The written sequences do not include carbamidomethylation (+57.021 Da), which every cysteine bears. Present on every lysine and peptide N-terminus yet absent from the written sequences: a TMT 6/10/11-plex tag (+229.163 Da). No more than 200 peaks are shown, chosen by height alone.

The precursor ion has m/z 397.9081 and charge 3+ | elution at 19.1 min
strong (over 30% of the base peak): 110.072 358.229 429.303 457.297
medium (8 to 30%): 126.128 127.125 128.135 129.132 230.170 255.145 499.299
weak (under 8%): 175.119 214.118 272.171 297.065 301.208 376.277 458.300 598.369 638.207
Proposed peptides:
  AGVHVNLPR, 0.99
Bonds covered: 7 of 8 | Species: Danio rerio | Neutral mass: 1190.702 Da | Stretches of unproven order: N6-L7
Assignments: 110.072 is imm H, 126.128 is reporter, 127.125 is reporter, 128.135 is reporter, 129.132 is reporter, 175.119 is y1, 214.118 is internal VN, 230.170 is intact tag, 255.145 is y2-NH3, 272.171 is y2, 301.208 is b1, 358.229 is b2, 429.303 is a3, 457.297 is b3, 458.300 is b3 iso1, 499.299 is y4, 598.369 is y5

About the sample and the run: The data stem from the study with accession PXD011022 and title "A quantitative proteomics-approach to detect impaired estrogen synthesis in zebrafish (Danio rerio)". The sample was taken from Danio rerio. Sample details: material: liver; time: 21 days exposure. The digestion used trypsin. Data acquired on Q Exactive.